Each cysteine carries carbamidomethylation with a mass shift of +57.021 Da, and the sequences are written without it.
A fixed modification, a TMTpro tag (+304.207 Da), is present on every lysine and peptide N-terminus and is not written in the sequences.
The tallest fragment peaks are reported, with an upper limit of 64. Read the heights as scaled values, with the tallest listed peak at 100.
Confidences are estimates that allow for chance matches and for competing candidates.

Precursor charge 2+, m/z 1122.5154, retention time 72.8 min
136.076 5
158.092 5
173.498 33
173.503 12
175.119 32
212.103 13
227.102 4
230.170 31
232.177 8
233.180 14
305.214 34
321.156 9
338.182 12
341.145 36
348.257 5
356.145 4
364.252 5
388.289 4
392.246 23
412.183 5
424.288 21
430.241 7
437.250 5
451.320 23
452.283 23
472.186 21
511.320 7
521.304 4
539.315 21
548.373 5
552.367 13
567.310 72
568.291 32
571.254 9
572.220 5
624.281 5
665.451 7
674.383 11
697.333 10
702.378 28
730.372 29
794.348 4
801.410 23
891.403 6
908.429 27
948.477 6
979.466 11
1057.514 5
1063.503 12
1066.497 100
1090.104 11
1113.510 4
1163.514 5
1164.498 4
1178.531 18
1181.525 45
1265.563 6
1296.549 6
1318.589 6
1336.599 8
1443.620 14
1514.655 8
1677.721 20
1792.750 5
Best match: FDYAFDDSAPNEMVYR
Confidence in the match: 99%
PTMs: only the fixed ones
Molecular formula: C95[13C]7H143N21[15N]2O32S
Mass error: -0.1 ppm
Explained intensity: 75%
Bonds covered: 14 of 15
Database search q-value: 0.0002
Precursor neutral mass: 2243.016 Da
Identified fragments:
m/z 175.12: y1
m/z 338.18: y2
m/z 437.25: y3
m/z 568.29: y4
m/z 697.33: y5
m/z 908.43: y7
m/z 979.47: y8
m/z 1066.50: y9
m/z 1181.53: y10
m/z 1296.55: y11
m/z 1443.62: y12
m/z 1514.66: y13
m/z 1677.72: y14
m/z 1792.75: y15
m/z 452.28: b1
m/z 567.31: b2
m/z 730.37: b3
m/z 801.41: b4
m/z 948.48: b5
m/z 1063.50: b6
m/z 1178.53: b7
m/z 1265.56: b8
m/z 1336.60: b9
m/z 158.09: y1-NH3
m/z 321.16: y2-NH3
m/z 794.35: y6-NH3
m/z 891.40: y7-NH3
m/z 1163.51: y10-H2O
m/z 1164.50: y10-NH3
m/z 1318.59: b9-H2O
m/z 424.29: a1
m/z 539.32: a2
m/z 702.38: a3
m/z 1113.51: p-H2O++
m/z 212.10: int PN
m/z 341.15: int PNE
m/z 412.18: int APNE
m/z 472.19: int PNEM
m/z 571.25: int PNEMV
m/z 136.08: imm(Y)
m/z 305.21: intact tag

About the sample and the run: Sample source (organism): Rattus norvegicus. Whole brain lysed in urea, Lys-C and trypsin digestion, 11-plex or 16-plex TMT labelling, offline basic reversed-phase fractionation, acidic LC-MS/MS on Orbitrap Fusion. The sample: material: whole brain. The peptides result from digestion with trypsin. The mass spectrometer used was Orbitrap Fusion, with HCD as the fragmentation method.